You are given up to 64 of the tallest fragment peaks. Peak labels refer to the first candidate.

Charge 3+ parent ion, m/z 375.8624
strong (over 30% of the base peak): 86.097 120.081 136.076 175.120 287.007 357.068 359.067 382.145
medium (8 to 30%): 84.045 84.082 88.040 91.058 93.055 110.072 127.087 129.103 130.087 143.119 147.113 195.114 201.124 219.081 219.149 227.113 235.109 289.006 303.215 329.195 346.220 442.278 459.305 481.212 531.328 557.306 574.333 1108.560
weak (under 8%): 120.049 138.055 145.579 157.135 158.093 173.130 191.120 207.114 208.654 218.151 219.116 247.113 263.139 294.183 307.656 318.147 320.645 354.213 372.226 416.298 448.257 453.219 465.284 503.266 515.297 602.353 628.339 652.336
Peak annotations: 175.120 [y1]; 346.220 [y2]; 459.305 [y3]; 574.333 [y4]; 235.109 [b2]; 382.145 [b3]; 481.212 [b4]; 158.093 [y1-NH3]; 329.195 [y2-NH3]; 442.278 [y3-NH3]; 557.306 [y4-NH3]; 628.339 [y5-NH3]; 318.147 [b3-CH4SO]; 207.114 [a2]; 453.219 [a4]; 86.097 [immonium L/I]; 88.040 [immonium D]; 136.076 [immonium Y]
Match: YAM(ox)VADIK(carb)R
Certainty: 0.90
Mods: oxidation on M3 and carbamylation on K8
Mass error: +0.5 ppm
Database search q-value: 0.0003
Residues whose order the peaks leave open: Y1-A2

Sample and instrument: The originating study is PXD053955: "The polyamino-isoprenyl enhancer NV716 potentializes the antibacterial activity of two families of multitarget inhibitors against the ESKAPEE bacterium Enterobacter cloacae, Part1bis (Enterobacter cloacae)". The sample derives from Enterobacter cloacae. Recorded for this sample: strain: ATCC 23355; material: cell lysate; extract: streptavidin enrichment of click-labelled proteins. Enzyme: trypsin. Recorded on Q Exactive Plus. Fragment peaks have been charge-reduced to 1+ wherever their charge could be determined.